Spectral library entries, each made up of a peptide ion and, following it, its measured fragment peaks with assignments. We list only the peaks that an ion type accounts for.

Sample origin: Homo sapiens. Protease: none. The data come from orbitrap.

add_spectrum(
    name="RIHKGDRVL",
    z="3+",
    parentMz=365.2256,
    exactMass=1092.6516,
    productMz=[84.081, 86.097, 110.072, 112.087, 129.113, 132.102, 195.124, 204.129, 242.198, 253.165, 259.664, 266.162, 270.192, 296.688, 329.156, 344.210, 359.551, 379.256, 387.271, 389.243, 390.227, 407.251, 412.742, 428.226, 502.299, 535.347, 559.318, 687.413, 1093.661],
    y=[421, 88, 324, 128, 21, 40, 21, 66, 128, 21, 29, 20, 168, 18, 43, 94, 22, 457, 107, 78, 21, 373, 43, 15, 77, 365, 1000, 223, 814],
    assignment=["imm. K-NH3", "imm. L/I", "imm. H", "imm. R-NH3", "a1", "y1", "b3-H2O++", "b3++", "a2", "b2-NH3", "b4-NH3++", "int. HK", "b2", "b5++", "int. GDR", "y6++", "p-NH3+++", "a3", "y3", "b3-H2O", "b3-NH3", "b3", "y7++", "int. GDRV", "y4", "b4", "y5", "y6", "p"]
)
How sure: 99%

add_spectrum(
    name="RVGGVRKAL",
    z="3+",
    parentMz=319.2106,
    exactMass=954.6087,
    productMz=[72.081, 84.081, 86.097, 112.087, 132.102, 256.176, 368.732, 370.220, 404.251, 412.763, 441.291, 469.285, 470.306, 487.329, 608.363, 625.389, 700.440, 753.484, 796.524, 806.507, 824.518, 955.613],
    y=[124, 48, 1000, 35, 222, 25, 58, 140, 31, 147, 25, 41, 44, 37, 44, 274, 47, 844, 652, 287, 71, 844],
    assignment=["imm. V", "imm. K-NH3", "imm. L/I", "imm. R-NH3", "y1", "b2", "b7-NH3++", "b4", "b8-NH3++", "b8++", "a5", "b5", "y4-NH3", "y4", "b6-NH3", "b6", "y7", "b7", "a8", "b8-H2O", "b8", "p"]
)
How sure: 99%